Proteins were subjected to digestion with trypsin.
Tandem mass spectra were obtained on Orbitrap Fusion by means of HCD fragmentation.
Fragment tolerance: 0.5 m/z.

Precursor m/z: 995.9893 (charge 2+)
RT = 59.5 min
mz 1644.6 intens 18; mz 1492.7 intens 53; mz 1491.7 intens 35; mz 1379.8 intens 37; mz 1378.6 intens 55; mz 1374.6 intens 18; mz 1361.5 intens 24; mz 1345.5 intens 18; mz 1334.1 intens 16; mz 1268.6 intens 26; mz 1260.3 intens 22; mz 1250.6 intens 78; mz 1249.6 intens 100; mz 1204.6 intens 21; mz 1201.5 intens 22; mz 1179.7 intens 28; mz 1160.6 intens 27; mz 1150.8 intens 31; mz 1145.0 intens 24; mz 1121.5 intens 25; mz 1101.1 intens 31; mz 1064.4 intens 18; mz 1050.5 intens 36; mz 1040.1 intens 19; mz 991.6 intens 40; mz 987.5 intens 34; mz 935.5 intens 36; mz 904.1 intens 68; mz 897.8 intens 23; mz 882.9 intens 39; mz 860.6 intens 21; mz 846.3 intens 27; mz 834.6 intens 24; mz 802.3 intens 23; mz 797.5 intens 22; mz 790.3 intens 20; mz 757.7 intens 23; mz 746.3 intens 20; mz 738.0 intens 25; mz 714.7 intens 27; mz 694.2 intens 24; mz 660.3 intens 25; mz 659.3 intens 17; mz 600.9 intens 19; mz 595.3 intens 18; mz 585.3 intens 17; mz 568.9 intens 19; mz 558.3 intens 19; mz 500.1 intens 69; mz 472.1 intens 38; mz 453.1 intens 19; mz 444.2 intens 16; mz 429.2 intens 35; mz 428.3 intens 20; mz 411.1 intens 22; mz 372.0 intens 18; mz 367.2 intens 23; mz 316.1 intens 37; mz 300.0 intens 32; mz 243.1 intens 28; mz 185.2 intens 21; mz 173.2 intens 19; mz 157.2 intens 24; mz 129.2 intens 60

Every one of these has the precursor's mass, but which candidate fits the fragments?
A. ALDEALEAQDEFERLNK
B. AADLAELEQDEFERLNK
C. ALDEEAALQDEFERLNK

Option: A; peptide: ALDEALEAQDEFERLNK. The counts of b and y ions that match are 13 for A, 3 for B and 9 for C.

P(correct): 99%
Interpreted peaks: 1249.6 -> y_10; 1250.6 -> y_10 13C; 500.1 -> b_5; 904.1 -> y_15++; 1378.6 -> y_11; 1379.8 -> y_11 13C; 935.5 -> y_7; 1050.5 -> y_8; 429.2 -> b_4; 1491.7 -> y_12; 300.0 -> b_3; 243.1 -> y_2-H2O; 1160.6 -> y_9-H2O; 157.2 -> a_2; 1361.5 -> y_11-NH3; 411.1 -> b_4-H2O; 185.2 -> b_2; 746.3 -> y_12++; 595.3 -> b_6-H2O; 585.3 -> a_6; 659.3 -> y_5